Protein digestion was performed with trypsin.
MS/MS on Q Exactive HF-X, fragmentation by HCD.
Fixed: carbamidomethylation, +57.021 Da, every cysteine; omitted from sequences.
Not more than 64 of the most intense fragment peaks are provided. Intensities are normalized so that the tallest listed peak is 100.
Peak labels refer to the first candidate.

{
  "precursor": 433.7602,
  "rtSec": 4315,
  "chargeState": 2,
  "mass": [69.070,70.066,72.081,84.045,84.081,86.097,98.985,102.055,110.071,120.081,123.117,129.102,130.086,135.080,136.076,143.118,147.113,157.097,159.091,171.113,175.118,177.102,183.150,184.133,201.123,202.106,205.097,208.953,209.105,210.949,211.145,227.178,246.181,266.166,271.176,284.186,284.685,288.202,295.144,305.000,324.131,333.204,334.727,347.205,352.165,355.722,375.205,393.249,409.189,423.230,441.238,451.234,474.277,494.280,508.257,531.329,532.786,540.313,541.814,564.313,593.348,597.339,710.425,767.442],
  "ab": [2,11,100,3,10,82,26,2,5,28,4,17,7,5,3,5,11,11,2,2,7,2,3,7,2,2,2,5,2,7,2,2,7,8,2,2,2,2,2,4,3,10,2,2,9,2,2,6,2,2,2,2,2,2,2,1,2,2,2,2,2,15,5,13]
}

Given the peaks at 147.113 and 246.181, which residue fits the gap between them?
The residue mass of valine (V) is 99.068, which matches the gap of 99.068.

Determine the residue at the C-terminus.
Lysine, symbol K.

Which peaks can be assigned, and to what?
y1 +K 147.113 | y2 +V 246.181 | y3 +F 393.249 | y4 +F 540.313 | y5 +G 597.339 | y6 +I 710.425 | y7 +G 767.442 | b2 +VG 157.097 | y1-NH3 130.086 | y6-NH3^2 347.205 | a2 129.102 | int(GI-CO) 143.118 | int(GI) 171.113 | int(GF-CO) 177.102 | int(GF) 205.097 | int(FF) 295.144 | int(GFF) 352.165 | int(GIGF) 375.205 | int(GFFV) 451.234 | imm(V) 72.081 | imm(K-NH3) 84.081 | imm(L/I) 86.097 | imm(F) 120.081

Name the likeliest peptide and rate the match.
VGIGFFVK
Certainty: very strong
Could also be: -

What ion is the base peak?
Ion imm(V) is the peak at m/z 72.081: the immonium ion of valine.

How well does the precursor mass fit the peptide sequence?
Error -0.4 ppm vs. calculated m/z 433.7604.

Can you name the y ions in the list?
y1, y2, y3, y4, y5, y6 and y7.